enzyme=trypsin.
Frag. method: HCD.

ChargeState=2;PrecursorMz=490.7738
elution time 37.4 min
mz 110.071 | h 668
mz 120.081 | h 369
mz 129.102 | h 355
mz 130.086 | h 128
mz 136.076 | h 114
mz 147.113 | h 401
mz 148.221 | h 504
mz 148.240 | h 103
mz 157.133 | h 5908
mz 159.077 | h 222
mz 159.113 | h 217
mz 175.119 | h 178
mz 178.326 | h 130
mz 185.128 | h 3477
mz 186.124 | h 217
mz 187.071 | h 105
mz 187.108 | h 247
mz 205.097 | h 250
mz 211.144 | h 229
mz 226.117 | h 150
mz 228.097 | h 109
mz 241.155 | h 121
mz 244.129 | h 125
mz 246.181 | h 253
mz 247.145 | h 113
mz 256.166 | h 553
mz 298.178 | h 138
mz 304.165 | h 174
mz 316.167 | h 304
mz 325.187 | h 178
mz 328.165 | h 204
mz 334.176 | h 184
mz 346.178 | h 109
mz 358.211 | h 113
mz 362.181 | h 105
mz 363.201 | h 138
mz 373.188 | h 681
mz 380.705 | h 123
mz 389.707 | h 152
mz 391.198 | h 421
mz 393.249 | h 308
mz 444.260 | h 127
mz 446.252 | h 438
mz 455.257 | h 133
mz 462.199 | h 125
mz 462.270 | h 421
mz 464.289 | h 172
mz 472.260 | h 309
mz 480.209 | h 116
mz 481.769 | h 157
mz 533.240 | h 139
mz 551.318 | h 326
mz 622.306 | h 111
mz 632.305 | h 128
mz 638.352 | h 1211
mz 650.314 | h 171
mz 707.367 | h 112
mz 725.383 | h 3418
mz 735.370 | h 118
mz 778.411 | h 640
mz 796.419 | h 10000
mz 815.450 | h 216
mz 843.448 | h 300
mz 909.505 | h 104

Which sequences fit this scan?
  ALASSSAFVK: 99%

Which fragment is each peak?
120.081 = imm F; 129.102 = y1-18; 130.086 = y1-17; 147.113 = y1; 157.133 = a2; 159.077 = internal AS; 185.128 = b2; 246.181 = y2; 247.145 = internal FV; 256.166 = b3; 325.187 = b4-18; 389.707 = y8-18^2; 393.249 = y3; 446.252 = y9-18^2; 455.257 = y9^2; 464.289 = y4; 481.769 = precursor-18^2; 551.318 = y5; 638.352 = y6; 707.367 = y7-18; 725.383 = y7; 735.370 = b8; 778.411 = y8-18; 796.419 = y8; 909.505 = y9

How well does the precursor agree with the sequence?
The calculated m/z comes out at 490.7742, for an error of -0.8 ppm.

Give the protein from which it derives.
BY PROTMAP: gi|472582699|gb|EMS20377.1| DNA repair protein rad5 [Rhodosporidium toruloides NP11] gi|647398979|emb|CDR43343.1| RHTO0S08e00232g1_1 [Rhodosporidium toruloides] (FGENESH: predicted gene_5.262, A0A0K3CI20, Rhodotorula toruloides), residues 97 to 106.

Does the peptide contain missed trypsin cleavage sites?
No, none.

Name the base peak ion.
Peak at m/z 796.419, assigned y8: the last 8 residues (ASSSAFVK), charge 1+.